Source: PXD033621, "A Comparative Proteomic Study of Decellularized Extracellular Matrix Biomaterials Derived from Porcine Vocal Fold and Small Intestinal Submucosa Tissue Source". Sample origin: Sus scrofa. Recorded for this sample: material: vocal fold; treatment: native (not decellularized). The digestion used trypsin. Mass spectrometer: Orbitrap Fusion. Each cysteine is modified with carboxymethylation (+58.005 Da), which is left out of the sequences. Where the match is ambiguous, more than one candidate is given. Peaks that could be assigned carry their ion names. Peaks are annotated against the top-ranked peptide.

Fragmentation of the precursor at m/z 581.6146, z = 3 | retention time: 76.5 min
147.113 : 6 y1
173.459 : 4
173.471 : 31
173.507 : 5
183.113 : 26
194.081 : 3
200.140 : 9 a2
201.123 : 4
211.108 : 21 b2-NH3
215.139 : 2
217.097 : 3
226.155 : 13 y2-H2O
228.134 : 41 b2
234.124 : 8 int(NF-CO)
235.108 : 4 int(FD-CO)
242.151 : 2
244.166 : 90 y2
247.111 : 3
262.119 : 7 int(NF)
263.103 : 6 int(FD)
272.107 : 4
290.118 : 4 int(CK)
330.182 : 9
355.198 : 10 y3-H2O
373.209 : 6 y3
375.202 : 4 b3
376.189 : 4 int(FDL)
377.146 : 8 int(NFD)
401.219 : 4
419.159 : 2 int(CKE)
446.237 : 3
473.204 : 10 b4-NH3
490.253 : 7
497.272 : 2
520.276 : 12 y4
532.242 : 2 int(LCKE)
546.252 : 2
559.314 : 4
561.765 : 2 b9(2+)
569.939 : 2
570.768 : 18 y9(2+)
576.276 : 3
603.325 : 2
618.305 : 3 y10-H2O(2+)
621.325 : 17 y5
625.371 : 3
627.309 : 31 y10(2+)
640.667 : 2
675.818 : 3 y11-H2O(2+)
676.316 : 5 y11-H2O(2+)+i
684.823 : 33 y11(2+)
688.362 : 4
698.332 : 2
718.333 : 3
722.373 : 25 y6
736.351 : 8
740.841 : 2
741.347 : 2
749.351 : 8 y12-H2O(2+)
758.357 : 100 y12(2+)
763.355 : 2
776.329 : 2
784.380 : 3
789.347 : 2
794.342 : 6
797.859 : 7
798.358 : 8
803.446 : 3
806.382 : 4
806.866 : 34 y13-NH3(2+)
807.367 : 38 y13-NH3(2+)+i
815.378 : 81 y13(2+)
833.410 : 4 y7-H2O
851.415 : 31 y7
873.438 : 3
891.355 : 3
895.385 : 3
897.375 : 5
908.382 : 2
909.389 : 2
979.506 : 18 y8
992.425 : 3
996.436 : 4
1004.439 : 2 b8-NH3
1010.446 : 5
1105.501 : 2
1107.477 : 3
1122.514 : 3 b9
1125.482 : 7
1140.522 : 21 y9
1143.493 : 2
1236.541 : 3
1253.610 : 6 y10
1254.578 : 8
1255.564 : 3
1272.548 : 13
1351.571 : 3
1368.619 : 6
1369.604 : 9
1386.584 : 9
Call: LNFDLCKETTFEPK, 99%
Modifications: only the fixed ones
Theoretical neutral mass: 1741.8233 Da
Precursor error: -0.8 ppm
Matched intensity: 72%
Backbone bonds with an ion: 13 of 13
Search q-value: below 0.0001
Observed mass: 1741.822 Da